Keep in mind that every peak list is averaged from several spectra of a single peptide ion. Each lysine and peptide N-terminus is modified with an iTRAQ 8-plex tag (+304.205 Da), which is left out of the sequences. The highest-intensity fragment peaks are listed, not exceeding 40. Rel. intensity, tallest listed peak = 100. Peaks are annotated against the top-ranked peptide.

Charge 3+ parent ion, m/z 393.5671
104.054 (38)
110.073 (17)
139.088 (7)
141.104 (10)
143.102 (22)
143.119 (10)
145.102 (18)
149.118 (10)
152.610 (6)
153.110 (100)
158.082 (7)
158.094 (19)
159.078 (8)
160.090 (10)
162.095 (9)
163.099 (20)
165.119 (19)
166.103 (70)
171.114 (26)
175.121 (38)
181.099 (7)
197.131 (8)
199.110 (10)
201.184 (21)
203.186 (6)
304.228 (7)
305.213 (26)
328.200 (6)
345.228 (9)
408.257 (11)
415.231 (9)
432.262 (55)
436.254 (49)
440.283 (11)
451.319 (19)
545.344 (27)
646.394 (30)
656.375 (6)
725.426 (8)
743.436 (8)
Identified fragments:
  175.12 y1 +R
  345.23 y3 +GL
  432.26 y4 +S
  545.34 y5 +I
  646.39 y6 +T
  436.25 b1 +M
  158.09 y1-NH3
  328.20 y3-NH3
  415.23 y4-NH3
  408.26 a1
  104.05 immonium M
  305.21 whole tag
Likeliest peptide: MPTISGLR
ID confidence: 0.99
Runners-up: none in contention
Calculated monoisotopic mass: 1177.6796 Da; Share of listed intensity explained: 40%; Organism: Escherichia coli; Order taken from the database: G6-L7

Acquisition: The sample under study is from Escherichia coli. Fragmentation type: HCD.